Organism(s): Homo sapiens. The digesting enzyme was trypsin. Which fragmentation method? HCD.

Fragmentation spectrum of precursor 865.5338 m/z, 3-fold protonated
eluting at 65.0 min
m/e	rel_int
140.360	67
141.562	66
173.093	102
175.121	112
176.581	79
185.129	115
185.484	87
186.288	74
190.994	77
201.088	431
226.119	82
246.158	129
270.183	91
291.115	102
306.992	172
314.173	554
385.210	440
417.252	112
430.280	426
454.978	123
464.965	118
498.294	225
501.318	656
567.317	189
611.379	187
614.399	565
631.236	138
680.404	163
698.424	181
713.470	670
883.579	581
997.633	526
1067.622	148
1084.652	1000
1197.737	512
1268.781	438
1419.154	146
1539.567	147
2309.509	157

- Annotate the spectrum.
  y1 175.121, y2 246.158, y4 430.280, y5 501.318, y6 614.399, y7 713.470, y9 883.579, y10 997.633, y11 1084.652, y12 1197.737, y13 1268.781, b2 201.088, b3 314.173, b4 385.210, b5 498.294, b6 611.379, y11-NH3 1067.622, b7-H2O 680.404, a2 173.093, LA internal 185.129, VAV internal 270.183, VFVA internal 417.252

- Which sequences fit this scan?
    AELALLSIVFVAVALSNGLVLAALAR (confidence 0.99)

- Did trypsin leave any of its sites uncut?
  No missed sites.

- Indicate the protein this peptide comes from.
  Vasopressin V2 receptor (AVPR2, P30518), residues 39 to 64.

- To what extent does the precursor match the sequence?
  Calculated m/z 865.5263 implies an error of +8.7 ppm.

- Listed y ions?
  y1, y2, y4, y5, y6, y7, y9, y10, y11, y12 and y13.